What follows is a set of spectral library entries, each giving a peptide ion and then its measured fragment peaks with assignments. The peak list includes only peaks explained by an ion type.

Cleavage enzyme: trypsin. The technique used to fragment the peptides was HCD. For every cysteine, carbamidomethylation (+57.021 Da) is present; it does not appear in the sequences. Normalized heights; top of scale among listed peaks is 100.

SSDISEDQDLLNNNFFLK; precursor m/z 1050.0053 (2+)
157.061 -> I=12 <b2-H2O>
175.071 -> I=7 <b2>
201.124 -> I=30 <int. IS>
217.083 -> I=7 <int. SE>
234.123 -> I=13 <int. NF-CO>
244.093 -> I=8 <int. DQ>
260.198 -> I=19 <y2>
262.117 -> I=10 <int. NF>
272.088 -> I=52 <b3-H2O>
290.099 -> I=100 <b3>
316.151 -> I=9 <int. SDI>
332.110 -> I=12 <int. SED>
357.180 -> I=5 <int. QDL>
359.120 -> I=17 <int. DQD>
375.190 -> I=31 <a4>
385.173 -> I=6 <b4-H2O>
403.184 -> I=13 <b4>
407.265 -> I=24 <y3>
409.188 -> I=24 <int. NFF>
472.202 -> I=12 <b5-H2O>
488.162 -> I=13 <int. EDQD>
490.215 -> I=12 <b5>
554.336 -> I=20 <y4>
601.252 -> I=8 <b6-H2O>
668.376 -> I=15 <y5>
782.420 -> I=18 <y6>
879.438 -> I=7 <y7-NH3>
896.463 -> I=45 <y7>
977.355 -> I=5 <b9>
1009.550 -> I=35 <y8>
1122.636 -> I=23 <y9>
1220.621 -> I=9 <y10-NH3>
1237.654 -> I=21 <y10>
1348.692 -> I=10 <y11-NH3>
1365.708 -> I=8 <y11>
1366.704 -> I=10 <y11 M+1>
1480.739 -> I=17 <y12>
1481.734 -> I=22 <y12 M+1>
1609.788 -> I=10 <y13>
1679.814 -> I=9 <y14-NH3>
ID confidence: 0.99